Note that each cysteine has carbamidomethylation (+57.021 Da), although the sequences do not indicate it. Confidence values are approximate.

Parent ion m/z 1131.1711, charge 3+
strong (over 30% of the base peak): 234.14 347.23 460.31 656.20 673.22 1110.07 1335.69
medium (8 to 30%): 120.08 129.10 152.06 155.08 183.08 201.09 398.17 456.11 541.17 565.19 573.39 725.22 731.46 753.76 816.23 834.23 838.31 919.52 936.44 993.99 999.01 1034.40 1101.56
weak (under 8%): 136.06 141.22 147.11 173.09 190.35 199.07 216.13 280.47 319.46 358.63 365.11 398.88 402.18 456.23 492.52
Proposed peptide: EAES[Phospho]CDCLQGFQLTHSLGGGTGSGMGTLLISK
Estimated probability: 60%
Other contenders: EAES[Phospho]CDCLQGFQLTHSLGGGTGSGMGTLLLSK 20%
Observed mass: 3390.491 Da
Annotation (first sequence): 147.11 y1 | 234.14 y2 | 347.23 y3 | 460.31 y4 | 573.39 y5 | 731.46 y7 | 919.52 y9 | 1335.69 y15 | 1110.07 y23 2+ | 201.09 b2 | 129.10 y1-H2O | 216.13 y2-H2O | 1101.56 y23-NH3 2+ | 183.08 b2-H2O | 834.23 b7-H3PO4 | 173.09 a2 | 402.18 int. CLQ | 120.08 immonium F

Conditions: The sample is from Homo sapiens. Sample details: material: cancer cell line. Digestion of the proteins employed trypsin. MS used: Q Exactive Plus.